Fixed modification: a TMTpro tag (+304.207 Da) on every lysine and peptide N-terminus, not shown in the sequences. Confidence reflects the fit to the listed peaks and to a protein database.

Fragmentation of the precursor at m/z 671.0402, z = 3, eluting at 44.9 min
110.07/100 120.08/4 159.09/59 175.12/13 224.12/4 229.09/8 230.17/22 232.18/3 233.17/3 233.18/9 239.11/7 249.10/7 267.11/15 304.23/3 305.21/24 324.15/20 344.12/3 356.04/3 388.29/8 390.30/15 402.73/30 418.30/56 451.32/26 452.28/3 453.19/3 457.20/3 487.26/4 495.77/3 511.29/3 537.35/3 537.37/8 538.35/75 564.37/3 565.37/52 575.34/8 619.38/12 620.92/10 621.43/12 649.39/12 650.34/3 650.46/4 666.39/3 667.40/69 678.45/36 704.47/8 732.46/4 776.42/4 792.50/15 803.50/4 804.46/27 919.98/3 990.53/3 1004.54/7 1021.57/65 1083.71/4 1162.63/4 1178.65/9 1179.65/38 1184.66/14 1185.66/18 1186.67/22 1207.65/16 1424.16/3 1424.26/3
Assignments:
110.07,H immonium
538.35,y2
667.40,y3
1021.57,b6
159.09,W immonium
418.30,b1
565.37,b2
1179.65,a7
678.45,b3
402.73,y4++
804.46,y4
451.32,y1
305.21,whole tag
324.15,internal WH
1207.65,b7
792.50,b4
390.30,a1
267.11,internal HE
649.39,y3-H2O
537.37,a2
229.09,internal NN
239.11,internal HE-CO
1004.54,b6-NH3
249.10,internal HE-H2O
487.26,y5-NH3++
650.46,a3
120.08,F immonium
990.53,y5
344.12,internal NND
453.19,internal WHE
495.77,y5++
457.20,internal INND
Proposed peptide: IFINNDWHESK
Conf.: secure
Runners-up: none
Elemental formula: C80[13C]14H141N19[15N]4O25; Calculated mass: 2010.0820 Da; Precursor error: +8.3 ppm; Explained intensity: 78%; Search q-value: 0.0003; Species: Mus musculus; Measured neutral mass: 2010.099 Da

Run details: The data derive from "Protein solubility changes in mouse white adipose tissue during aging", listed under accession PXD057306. The specimen is from Mus musculus. The sample: run type: fraction series; material: white adipose tissue; fraction: basic pH reverse phase fraction 40. The peptides come from proteins digested with trypsin. Spectra were recorded on Q Exactive HF using HCD fragmentation.